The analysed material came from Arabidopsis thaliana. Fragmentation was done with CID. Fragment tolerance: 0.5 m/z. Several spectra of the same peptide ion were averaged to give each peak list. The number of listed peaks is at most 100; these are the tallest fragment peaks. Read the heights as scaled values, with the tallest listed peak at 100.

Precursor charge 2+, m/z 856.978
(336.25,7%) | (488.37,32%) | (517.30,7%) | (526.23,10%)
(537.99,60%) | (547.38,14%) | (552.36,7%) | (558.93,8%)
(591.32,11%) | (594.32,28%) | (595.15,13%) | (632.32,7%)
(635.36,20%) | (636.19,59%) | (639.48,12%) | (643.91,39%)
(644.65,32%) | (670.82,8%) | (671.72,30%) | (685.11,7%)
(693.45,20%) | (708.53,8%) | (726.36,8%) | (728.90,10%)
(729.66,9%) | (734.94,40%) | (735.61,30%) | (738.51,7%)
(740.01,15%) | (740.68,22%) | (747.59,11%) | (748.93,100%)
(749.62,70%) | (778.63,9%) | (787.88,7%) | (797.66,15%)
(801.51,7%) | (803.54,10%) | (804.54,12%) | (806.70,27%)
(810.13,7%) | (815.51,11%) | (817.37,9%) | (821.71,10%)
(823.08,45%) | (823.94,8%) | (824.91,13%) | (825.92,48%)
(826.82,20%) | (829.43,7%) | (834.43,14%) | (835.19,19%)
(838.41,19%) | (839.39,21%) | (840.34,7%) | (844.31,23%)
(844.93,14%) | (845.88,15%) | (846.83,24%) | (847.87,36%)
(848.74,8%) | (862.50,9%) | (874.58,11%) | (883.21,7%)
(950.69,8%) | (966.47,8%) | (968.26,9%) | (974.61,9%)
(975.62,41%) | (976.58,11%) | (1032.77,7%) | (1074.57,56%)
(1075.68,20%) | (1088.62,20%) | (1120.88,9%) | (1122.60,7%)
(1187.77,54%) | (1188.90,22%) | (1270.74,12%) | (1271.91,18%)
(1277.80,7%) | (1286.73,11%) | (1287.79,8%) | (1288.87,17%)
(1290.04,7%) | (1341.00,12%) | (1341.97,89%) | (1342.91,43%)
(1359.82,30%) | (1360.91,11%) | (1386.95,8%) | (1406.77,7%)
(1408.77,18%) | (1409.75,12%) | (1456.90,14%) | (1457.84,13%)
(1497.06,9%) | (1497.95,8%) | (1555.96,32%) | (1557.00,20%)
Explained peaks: 336.25 is y3-H2O, 526.23 is y5, 547.38 is b2, 639.48 is y6, 738.51 is y7, 747.59 is b4, 748.93 is b11^2+, 797.66 is b12^2+, 834.43 is a5, 847.87 is precursor-H2O^2+, 862.50 is b5, 966.47 is y9, 975.62 is b6, 976.58 is b6 iso1, 1074.57 is b7, 1075.68 is b7 iso1, 1187.77 is b8, 1188.90 is b8 iso1, 1270.74 is b9-H2O, 1277.80 is y12-NH3, 1288.87 is b9, 1290.04 is b9 iso1, 1359.82 is b10, 1360.91 is b10 iso1, 1497.06 is b11, 1497.95 is b11 iso1
Best hit: (+304.21)-NQTVDLVLTAHPT
Probability correct: 0.99
Formula: C68[13C]7H125N20[15N]O24; Order taken from the database: N1-Q2, T3-V4